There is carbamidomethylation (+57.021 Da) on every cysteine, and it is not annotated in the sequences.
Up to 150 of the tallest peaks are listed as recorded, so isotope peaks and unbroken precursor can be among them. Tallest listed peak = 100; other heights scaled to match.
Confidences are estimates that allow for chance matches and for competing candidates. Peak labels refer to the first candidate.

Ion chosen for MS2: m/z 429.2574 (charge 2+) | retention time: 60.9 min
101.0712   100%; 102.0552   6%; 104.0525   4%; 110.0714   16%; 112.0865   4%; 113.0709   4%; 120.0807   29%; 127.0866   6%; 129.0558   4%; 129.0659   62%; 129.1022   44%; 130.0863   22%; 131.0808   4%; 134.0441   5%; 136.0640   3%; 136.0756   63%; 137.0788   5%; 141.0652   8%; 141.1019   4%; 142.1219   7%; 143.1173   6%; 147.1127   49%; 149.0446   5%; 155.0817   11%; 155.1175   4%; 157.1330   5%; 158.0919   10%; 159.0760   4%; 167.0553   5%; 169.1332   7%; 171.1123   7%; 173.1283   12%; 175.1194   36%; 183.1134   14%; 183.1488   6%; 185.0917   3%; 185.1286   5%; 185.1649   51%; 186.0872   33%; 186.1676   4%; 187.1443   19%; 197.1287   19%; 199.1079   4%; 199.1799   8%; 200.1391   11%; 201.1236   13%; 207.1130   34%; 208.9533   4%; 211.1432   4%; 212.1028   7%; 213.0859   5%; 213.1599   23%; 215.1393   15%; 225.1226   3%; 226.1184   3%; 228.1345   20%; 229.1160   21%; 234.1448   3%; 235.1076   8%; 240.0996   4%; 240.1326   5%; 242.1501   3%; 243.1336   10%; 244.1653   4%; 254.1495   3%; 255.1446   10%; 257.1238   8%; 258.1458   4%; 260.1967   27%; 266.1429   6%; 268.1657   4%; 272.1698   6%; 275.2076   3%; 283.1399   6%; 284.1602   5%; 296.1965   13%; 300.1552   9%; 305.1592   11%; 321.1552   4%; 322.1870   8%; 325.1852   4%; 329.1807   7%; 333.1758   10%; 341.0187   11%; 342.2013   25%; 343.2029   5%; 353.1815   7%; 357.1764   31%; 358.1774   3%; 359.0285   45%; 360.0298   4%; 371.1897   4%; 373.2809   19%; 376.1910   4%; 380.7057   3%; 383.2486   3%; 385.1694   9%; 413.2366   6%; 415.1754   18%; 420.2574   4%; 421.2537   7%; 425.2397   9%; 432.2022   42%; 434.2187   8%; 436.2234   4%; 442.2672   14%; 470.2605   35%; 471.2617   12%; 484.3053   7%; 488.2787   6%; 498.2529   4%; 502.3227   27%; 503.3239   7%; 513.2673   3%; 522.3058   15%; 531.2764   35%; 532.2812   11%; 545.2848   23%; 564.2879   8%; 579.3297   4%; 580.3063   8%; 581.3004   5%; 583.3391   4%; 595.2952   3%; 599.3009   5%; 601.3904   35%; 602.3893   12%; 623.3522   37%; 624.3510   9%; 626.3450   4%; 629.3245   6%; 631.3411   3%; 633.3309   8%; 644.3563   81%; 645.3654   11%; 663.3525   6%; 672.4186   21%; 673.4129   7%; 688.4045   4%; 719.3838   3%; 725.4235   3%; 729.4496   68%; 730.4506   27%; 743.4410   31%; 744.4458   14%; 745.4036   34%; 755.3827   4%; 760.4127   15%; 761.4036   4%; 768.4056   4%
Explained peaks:
101.0712: a2
102.0552: E immonium
129.0659: b2
129.1022: y1-H2O
130.0863: y1-NH3
147.1127: y1
158.0919: a3
186.0872: b3
228.1345: internal-GAV
257.1238: b4
260.1967: y2
300.1552: internal-AVE
342.2013: internal-VEL
343.2029: internal-VEL isotope
357.1764: internal-GAVE
358.1774: internal-GAVE isotope
373.2809: y3
413.2366: internal-AVEL
502.3227: y4
503.3239: y4 isotope
580.3063: b7-H2O
601.3904: y5
602.3893: y5 isotope
729.4496: y7
730.4506: y7 isotope
Candidates: {"GAGAVELIK": "high"}
Calculated monoisotopic mass: 856.5018 Da
Explained intensity: 33%
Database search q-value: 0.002
Stretches of unproven order: G1-A2

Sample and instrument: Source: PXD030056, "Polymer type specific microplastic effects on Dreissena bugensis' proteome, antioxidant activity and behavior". Organism: Dreissena rostriformis bugensis. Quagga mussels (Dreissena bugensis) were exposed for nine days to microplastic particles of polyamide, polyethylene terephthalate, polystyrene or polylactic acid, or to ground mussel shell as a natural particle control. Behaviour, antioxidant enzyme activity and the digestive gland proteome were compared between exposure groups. The proteins underwent trypsin digestion. The peptides were measured on Q Exactive HF-X.